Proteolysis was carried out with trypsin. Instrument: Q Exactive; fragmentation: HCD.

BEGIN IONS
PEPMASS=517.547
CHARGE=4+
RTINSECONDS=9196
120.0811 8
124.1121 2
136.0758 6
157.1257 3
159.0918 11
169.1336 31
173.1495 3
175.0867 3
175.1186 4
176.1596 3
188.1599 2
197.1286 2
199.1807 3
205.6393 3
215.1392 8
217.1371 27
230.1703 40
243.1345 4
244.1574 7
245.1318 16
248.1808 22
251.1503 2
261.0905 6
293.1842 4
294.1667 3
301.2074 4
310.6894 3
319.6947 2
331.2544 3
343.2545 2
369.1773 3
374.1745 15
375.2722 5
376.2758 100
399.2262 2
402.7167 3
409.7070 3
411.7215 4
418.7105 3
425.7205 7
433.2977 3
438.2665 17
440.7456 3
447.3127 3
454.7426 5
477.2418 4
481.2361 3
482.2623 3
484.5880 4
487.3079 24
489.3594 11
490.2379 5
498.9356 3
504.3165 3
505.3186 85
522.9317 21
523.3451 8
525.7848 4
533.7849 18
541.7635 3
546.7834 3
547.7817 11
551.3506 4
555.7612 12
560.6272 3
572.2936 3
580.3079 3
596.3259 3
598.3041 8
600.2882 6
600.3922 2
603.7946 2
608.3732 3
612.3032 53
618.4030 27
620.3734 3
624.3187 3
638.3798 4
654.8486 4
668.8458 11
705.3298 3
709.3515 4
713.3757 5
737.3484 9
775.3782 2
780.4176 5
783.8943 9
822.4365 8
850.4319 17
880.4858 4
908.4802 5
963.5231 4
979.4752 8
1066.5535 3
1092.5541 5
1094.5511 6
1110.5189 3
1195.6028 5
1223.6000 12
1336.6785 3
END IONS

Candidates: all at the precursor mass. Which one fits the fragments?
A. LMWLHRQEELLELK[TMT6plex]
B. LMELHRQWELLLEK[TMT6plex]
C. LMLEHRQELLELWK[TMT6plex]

Answer B: LMELHRQWELLLEK[TMT6plex]. The matched b and y ions number 11 for A, 16 for B and 6 for C.

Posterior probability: 0.99
Identified fragments: y1 376.2758, y2 505.3186, y3 618.4030, y6²⁺ 487.3079, b2 245.1318, b3 374.1745, b5 624.3187, b6 780.4176, b7 908.4802, b7²⁺ 454.7426, b8 1094.5511, b8²⁺ 547.7817, b9 1223.6000, b9²⁺ 612.3032, b10 1336.6785, b10²⁺ 668.8458, y2-H2O²⁺ 244.1574, y3-H2O 600.3922, b9-NH3²⁺ 603.7946, a2 217.1371, a5 596.3259, a7 880.4858, a9 1195.6028, internal EL-CO 215.1392, internal EL 243.1345, internal LH 251.1503, internal ME 261.0905, internal HR 294.1667, internal RQWE 600.2882, imm W 159.0918, cleaved tag 230.1703